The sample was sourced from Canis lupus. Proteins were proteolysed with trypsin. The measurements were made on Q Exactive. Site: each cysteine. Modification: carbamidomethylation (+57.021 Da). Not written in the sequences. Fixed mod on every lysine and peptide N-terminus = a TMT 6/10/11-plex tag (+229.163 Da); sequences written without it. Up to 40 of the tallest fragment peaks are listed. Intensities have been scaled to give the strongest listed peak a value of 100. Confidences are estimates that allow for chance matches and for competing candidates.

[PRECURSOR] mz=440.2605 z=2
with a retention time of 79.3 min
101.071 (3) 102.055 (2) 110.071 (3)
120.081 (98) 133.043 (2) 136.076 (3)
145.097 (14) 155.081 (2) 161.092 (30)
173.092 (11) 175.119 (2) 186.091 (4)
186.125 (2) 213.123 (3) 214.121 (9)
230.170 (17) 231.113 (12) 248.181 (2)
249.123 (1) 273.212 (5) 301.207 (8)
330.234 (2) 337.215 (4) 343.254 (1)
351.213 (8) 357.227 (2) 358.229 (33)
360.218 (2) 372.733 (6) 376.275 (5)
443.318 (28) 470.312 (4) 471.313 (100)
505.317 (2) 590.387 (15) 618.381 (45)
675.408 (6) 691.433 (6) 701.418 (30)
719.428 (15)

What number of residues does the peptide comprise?
Number of residues: 7.

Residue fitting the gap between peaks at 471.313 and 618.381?
Measured gap 147.068 versus residue mass 147.068: a match to phenylalanine (F).

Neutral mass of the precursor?
878.506 Da, where the mass equals 2 times (m/z − 1.00728).

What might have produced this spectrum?
AGLFTAA
Assignment confidence: 90%
Could also be: none close

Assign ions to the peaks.
120.081 = Imm-F | 145.097 = internal-TA-CO | 155.081 = internal-TA-H2O | 161.092 = y2 | 173.092 = internal-TA | 230.170 = whole tag | 231.113 = internal-FT-H2O | 249.123 = internal-FT | 273.212 = a1 | 301.207 = b1 | 330.234 = a2 | 358.229 = b2 | 443.318 = a3 | 471.313 = b3 | 590.387 = a4 | 618.381 = b4 | 691.433 = a5 | 701.418 = b5-H2O | 719.428 = b5

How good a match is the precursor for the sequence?
The calculated m/z comes out at 440.2605, for an error of 0.0 ppm.

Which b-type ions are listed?
b1, b2, b3, b4 and b5.